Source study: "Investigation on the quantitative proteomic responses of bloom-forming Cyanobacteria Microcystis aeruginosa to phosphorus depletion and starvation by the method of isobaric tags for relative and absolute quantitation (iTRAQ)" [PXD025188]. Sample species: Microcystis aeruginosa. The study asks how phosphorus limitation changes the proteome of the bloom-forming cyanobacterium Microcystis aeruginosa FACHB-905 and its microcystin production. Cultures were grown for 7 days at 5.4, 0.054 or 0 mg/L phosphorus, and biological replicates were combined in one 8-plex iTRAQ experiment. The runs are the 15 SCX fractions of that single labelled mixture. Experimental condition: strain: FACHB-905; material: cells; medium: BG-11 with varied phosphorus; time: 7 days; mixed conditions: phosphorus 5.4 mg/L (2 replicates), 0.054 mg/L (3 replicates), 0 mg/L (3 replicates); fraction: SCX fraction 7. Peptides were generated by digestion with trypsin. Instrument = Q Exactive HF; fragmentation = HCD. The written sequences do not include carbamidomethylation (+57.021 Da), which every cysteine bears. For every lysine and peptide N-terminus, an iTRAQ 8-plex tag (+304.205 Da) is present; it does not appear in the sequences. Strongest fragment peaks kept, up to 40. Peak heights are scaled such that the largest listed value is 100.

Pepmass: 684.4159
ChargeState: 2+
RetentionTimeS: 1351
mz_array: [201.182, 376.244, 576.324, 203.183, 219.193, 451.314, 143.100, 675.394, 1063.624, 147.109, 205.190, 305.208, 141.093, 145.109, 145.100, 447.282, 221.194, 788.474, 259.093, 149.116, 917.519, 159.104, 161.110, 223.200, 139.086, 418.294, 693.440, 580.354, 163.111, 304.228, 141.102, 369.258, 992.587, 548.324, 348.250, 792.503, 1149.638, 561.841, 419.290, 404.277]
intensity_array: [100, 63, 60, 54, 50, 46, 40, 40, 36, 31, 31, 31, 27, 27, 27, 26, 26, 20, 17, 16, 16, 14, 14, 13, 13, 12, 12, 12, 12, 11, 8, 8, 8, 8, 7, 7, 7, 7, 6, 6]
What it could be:
1. AAEVLEK, probability 99%
PTMs: only the fixed ones; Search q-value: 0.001; From protein: Transaldolase (tal, B0JSK1); Location: 146-152; Taxon: Microcystis aeruginosa; Observed mass: 1366.817 Da
Fragment ions:
451.314: y1
580.354: y2
693.440: y3
792.503: y4
992.587: y6
376.244: b1
447.282: b2
576.324: b3
675.394: b4
788.474: b5
917.519: b6
348.250: a1
419.290: a2
548.324: a3
305.208: intact tag